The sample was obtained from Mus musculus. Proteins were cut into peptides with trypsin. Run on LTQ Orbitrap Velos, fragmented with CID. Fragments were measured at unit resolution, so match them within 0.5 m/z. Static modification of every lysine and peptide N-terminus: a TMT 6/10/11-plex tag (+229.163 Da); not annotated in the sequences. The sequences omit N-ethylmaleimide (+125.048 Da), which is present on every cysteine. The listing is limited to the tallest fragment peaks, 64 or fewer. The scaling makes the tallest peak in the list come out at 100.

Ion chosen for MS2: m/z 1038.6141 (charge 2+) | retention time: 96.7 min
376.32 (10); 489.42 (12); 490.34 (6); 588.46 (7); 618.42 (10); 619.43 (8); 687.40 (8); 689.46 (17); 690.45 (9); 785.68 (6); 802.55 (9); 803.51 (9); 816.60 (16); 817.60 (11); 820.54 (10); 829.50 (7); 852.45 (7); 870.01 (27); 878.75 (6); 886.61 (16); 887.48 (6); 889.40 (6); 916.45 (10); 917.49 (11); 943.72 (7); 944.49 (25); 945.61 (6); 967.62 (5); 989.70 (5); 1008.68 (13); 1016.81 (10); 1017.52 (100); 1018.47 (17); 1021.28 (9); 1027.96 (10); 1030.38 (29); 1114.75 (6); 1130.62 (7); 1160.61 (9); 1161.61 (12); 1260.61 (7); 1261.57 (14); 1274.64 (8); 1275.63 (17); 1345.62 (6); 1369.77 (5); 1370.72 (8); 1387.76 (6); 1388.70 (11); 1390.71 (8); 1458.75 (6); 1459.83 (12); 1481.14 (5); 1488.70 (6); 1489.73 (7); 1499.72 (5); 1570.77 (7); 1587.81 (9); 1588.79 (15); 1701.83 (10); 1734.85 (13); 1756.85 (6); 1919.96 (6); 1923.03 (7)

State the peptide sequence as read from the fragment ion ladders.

Neutral precursor mass: 2075.214 Da, from m/z 1038.6141 at charge 2+.

Reading from the C-terminal end, the y series starts at water plus a proton (19.018):
y1 376.32: +357.30 = K(+229.16)
y2 489.42: +113.10 = L/I
y3 588.46: +99.04 = V
y4 687.40: +98.94 = V
y5 816.60: +129.20 = E
y? 1160.61: +344.01 = an unassigned stretch
y? 1274.64: +114.03 = N
y? 1387.76: +113.12 = L/I
y? 1458.75: +70.99 = A
MH+ minus the last y ion: 617.47 = an unassigned stretch

b ions: N-terminus first, starting mass one proton (1.007):
b2 490.34: +489.33 = a gap (could be E + M, or F + L/I, or L/I + M(+15.99), or P + Y, after taking off the terminal +229.16, in either order)
b3 618.42: +128.08 = Q
b4 689.46: +71.04 = A
b5 802.55: +113.09 = L/I
b6 916.45: +113.90 = N
b? 1260.61: +344.16 = an unassigned stretch
b? 1488.70: +228.09 = an unassigned stretch
b? 1587.81: +99.11 = V
The whole peptide (MH+ - H2O) lies 470.40 above the last b ion, matching a gap (could be K(+229.16) + L/I, in either order)

These steps get as far as (489.33 Da)QALN(344.16 Da)EVVLK, leaving the gaps open. I and L are not distinguished.

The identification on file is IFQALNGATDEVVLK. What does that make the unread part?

489.33 = (tmt)-IF (calculated 489.315)
344.16 = GATD (calculated 344.133)
Calculated mass 2075.203 Da; observed 2075.214 Da.

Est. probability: 0.99
Fragment assignments:
mz,ion
376.32,y1
489.42,y2
588.46,y3
687.40,y4
816.60,y5
1160.61,y9
1274.64,y10
1387.76,y11
1458.75,y12
490.34,b2
618.42,b3
689.46,b4
802.55,b5
916.45,b6
1260.61,b10
1488.70,b12
1587.81,b13
1369.77,y11-H2O
1370.72,y11-NH3
1570.77,b13-NH3
690.45,b4 M+1